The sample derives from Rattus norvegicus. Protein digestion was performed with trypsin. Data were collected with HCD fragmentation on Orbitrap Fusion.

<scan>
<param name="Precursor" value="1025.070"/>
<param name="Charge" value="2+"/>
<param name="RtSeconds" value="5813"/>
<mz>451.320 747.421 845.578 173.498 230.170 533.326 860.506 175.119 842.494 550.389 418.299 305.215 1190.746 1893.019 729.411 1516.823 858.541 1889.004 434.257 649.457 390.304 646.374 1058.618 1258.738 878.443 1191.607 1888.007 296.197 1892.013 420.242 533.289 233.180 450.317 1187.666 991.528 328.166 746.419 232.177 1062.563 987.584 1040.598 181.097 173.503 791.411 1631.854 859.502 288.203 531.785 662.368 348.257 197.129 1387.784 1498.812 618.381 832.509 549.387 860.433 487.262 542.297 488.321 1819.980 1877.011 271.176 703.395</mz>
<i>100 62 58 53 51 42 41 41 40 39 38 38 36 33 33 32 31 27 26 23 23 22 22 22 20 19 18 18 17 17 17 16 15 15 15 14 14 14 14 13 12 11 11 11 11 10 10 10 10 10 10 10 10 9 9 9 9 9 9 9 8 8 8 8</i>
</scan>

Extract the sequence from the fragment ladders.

Taking the precursor at m/z 1025.070 with its charge of 2+, we get a neutral mass of 2048.125 Da.

y-ion ladder, read starting at the C-terminus, from H2O plus a proton (19.018):
y1 175.119: +156.101 = R
y2 288.203: +113.084 = L/I
y4 488.321: +200.118 = a gap, perhaps L/I + S, or T + V
y ion 858.541: +370.220 = an unassigned stretch
y ion 987.584: +129.043 = E
y ion 1058.618: +71.034 = A
y ion 1258.738: +200.120 = a gap, perhaps L/I + S, or T + V
y ion 1387.784: +129.046 = E
y ion 1516.823: +129.039 = E
y ion 1631.854: +115.031 = D
Subtracting the last y ion from MH+: 417.28 = L/I with the terminal +304.21

With a proton (1.007) as the starting point, the b ladder from the N-terminus reads:
b1 418.299: +417.292 = L/I with the terminal +304.21
b2 533.326: +115.027 = D
b3 662.368: +129.042 = E
b4 791.411: +129.043 = E
b5 878.443: +87.032 = S
b6 991.528: +113.085 = L/I
b7 1062.563: +71.035 = A
b8 1191.607: +129.044 = E

What the steps support is [+304.2071]-LDEESLAE[370.220 Da][200.118 Da]LR; they leave the rest open. Leu and Ile weigh the same, so both are written L.

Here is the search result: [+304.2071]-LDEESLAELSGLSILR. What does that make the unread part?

370.220: LSGL, 370.222 by calculation
200.118: SI, 200.116 by calculation
Whole peptide: calculated 2048.133 Da, measured 2048.125.

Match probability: 0.99
Peak labels: 175.12 is y1; 271.18 is y2-NH3; 288.20 is y2; 305.22 is intact tag; 390.30 is a1; 418.30 is b1; 488.32 is y4; 533.33 is b2; 662.37 is b3; 791.41 is b4; 858.54 is y8; 860.43 is b5-H2O; 878.44 is b5; 987.58 is y9; 991.53 is b6; 1058.62 is y10; 1062.56 is b7; 1191.61 is b8; 1258.74 is y12; 1387.78 is y13; 1498.81 is y14-H2O; 1516.82 is y14; 1631.85 is y15